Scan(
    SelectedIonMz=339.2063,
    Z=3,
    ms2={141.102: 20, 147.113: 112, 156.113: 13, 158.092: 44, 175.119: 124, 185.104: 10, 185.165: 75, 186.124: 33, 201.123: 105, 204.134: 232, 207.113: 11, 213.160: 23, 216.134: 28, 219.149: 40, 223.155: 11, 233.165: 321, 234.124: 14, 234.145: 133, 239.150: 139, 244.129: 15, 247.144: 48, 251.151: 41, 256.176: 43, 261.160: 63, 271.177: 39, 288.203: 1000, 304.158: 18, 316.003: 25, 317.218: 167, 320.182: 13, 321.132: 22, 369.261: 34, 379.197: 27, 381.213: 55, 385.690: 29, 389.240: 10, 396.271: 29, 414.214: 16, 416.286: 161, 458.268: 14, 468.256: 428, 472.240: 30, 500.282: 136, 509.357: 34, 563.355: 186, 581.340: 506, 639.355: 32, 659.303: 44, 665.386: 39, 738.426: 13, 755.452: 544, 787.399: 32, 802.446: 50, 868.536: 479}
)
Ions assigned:
175.119 → y1+
288.203 → y2+
500.282 → y4+
755.452 → y6+
868.536 → y7+
261.160 → b2+
158.092 → y1-NH3+
271.177 → y2-NH3+
639.355 → y5-NH3+
320.182 → y5-NH3++
738.426 → y6-NH3+
233.165 → a2+
185.165 → LV-CO internal
213.160 → LV internal
256.176 → VR internal
369.261 → LVR internal
468.256 → VRPD internal
Interpretation: FLVRPDLR - 99%
Modified residues: none
Elemental formula: C47H78N14O11
Explained intensity: 58%
Bonds covered: 5 of 7
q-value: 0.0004
Order not shown by the fragments: V3-R4, P5-D6

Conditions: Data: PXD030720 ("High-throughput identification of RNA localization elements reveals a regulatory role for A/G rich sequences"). Species of origin: Mus musculus. Conditions of this sample: material: RNA pull-down eluate from differentiated neuronal cell lysate; extract: desthiobiotinylated RNA affinity purification. Digested with trypsin. The mass spectrometer was Q Exactive HF. These are deconvoluted peaks, so an ion of higher charge, the precursor included, can appear at its 1+ m/z.